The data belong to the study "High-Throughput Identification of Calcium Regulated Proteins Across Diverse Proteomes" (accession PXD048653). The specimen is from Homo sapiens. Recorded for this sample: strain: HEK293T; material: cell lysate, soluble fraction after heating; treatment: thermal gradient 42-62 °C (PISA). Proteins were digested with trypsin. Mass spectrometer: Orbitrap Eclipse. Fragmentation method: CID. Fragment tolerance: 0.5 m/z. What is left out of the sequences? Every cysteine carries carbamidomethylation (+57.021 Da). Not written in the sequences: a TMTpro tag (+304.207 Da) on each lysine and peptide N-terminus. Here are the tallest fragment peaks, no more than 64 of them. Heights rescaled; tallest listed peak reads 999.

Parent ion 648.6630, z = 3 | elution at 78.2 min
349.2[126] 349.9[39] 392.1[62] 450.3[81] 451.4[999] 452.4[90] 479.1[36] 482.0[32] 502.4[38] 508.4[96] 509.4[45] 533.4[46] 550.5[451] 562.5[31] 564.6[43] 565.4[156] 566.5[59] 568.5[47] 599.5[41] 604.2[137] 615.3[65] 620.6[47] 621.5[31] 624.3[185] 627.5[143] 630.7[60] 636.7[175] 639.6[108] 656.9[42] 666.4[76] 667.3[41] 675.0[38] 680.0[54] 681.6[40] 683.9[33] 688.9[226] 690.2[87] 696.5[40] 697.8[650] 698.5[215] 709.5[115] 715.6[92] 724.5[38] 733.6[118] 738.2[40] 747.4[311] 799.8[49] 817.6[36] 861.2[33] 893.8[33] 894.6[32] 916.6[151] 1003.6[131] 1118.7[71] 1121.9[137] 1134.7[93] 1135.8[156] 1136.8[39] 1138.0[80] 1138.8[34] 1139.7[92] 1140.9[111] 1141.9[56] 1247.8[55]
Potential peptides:
  YMVW[Dioxidation]SDEM[Oxidation]VK, probability 90%
Calculated monoisotopic mass: 1942.9666 Da | Intensity explained: 50% | Cleavages seen: 7 of 9 | Protein: GDP-fucose protein O-fucosyltransferase 1 (POFUT1, Q9H488) | Taxon: Homo sapiens | Measured neutral mass: 1942.967 Da | Order not fixed by the main ion series: Y1-M2, E7-M8
Fragment ions:
349.2[126] [unassigned] 349.9[39] [unassigned] 392.1[62] [unassigned] 450.3[81] [unassigned] 451.4[999] [y1] 452.4[90] [y1 isotope] 479.1[36] [unassigned] 482.0[32] [unassigned] 502.4[38] [b5 2+] 508.4[96] [unassigned] 509.4[45] [unassigned] 533.4[46] [unassigned] 550.5[451] [y2] 562.5[31] [unassigned] 564.6[43] [unassigned] 565.4[156] [unassigned] 566.5[59] [unassigned] 568.5[47] [unassigned] 599.5[41] [b2] 604.2[137] [unassigned] 615.3[65] [unassigned] 620.6[47] [unassigned] 621.5[31] [unassigned] 624.3[185] [y7 2+ or b7 2+] 627.5[143] [unassigned] 630.7[60] [unassigned] 636.7[175] [unassigned] 639.6[108] [unassigned] 656.9[42] [unassigned] 666.4[76] [unassigned] 667.3[41] [unassigned] 675.0[38] [unassigned] 680.0[54] [unassigned] 681.6[40] [unassigned] 683.9[33] [unassigned] 688.9[226] [b8-H2O 2+] 690.2[87] [unassigned] 696.5[40] [unassigned] 697.8[650] [b8 2+] 698.5[215] [b3] 709.5[115] [unassigned] 715.6[92] [unassigned] 724.5[38] [unassigned] 733.6[118] [unassigned] 738.2[40] [unassigned] 747.4[311] [b9 2+] 799.8[49] [unassigned] 817.6[36] [unassigned] 861.2[33] [unassigned] 893.8[33] [unassigned] 894.6[32] [unassigned] 916.6[151] [b4] 1003.6[131] [b5] 1118.7[71] [b6] 1121.9[137] [unassigned] 1134.7[93] [unassigned] 1135.8[156] [unassigned] 1136.8[39] [unassigned] 1138.0[80] [unassigned] 1138.8[34] [unassigned] 1139.7[92] [unassigned] 1140.9[111] [unassigned] 1141.9[56] [unassigned] 1247.8[55] [unassigned]